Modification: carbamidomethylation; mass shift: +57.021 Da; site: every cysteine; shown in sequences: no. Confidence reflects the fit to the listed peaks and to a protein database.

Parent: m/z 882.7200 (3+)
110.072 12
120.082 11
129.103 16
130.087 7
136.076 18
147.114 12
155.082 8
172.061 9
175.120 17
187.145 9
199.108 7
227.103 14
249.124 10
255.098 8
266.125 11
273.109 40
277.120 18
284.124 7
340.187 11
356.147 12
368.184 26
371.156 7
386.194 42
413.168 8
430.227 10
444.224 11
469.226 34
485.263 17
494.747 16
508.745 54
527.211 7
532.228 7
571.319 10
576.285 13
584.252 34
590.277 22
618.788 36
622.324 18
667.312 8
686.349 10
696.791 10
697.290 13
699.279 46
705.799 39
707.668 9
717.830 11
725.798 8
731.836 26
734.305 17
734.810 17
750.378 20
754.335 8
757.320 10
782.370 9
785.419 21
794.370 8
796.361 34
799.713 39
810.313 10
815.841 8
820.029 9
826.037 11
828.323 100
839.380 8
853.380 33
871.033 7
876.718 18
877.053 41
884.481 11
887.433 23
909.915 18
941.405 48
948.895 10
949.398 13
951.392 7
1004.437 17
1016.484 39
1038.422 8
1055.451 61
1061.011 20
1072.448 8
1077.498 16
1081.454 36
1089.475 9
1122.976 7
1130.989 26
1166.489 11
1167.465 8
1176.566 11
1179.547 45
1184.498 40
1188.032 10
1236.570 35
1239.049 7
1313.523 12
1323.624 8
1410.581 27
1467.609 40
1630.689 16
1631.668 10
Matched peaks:
175.120	y1 +R
469.226	y3 +MY
584.252	y4 +D
699.279	y5 +D
828.323	y6 +E
941.405	y7 +L
1055.451	y8 +N
1184.498	y9 +E
1410.581	y11 +PE
705.799	y11++
1467.609	y12 +G
734.305	y12++
1630.689	y13 +Y
815.841	y13++
948.895	y15++ +HE
1081.454	y17++ +HQ
1130.989	y18++ +V
172.061	b1 +(ac)-E
273.109	b2 +T
386.194	b3 +I
485.263	b4 +V
622.324	b5 +H
750.378	b6 +Q
887.433	b7 +H
444.224	b7++
1016.484	b8 +E
508.745	b8++
1179.547	b9 +Y
590.277	b9++
1236.570	b10 +G
618.788	b10++
667.312	b11++ +P
731.836	b12++ +E
796.361	b13++ +E
853.380	b14++ +N
909.915	b15++ +L
1089.475	b18++ +EDD
810.313	y6-H2O
1038.422	y8-NH3
1166.489	y9-H2O
1167.465	y9-NH3
696.791	y11-H2O++
697.290	y11-NH3++
725.798	y12-NH3++
1072.448	y17-H2O++
255.098	b2-H2O
368.184	b3-H2O
876.718	precursor-H2O+++
877.053	precursor-NH3+++
155.082	internal-GP
199.108	internal-PE-CO
227.103	internal-PE
266.125	internal-HQ
284.124	internal-GPE
356.147	internal-PEE
413.168	internal-GPEE
532.228	internal-HQHE
110.072	imm(H)
136.076	imm(Y)
734.810	y12++ M+1
949.398	y15++ M+1
ID: (ac)-ETIVHQHEYGPEENLEDDMYR (secure, 99%)
Mods: acetylation on the N-terminus
Elemental formula: C113H164N30O42S
Matched intensity: 76%
Observed mass: 2645.138 Da
Residues the ladder does not order: M19-Y20

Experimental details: The sample was taken from Homo sapiens. Protease used: trypsin. Fragmentation technique: HCD.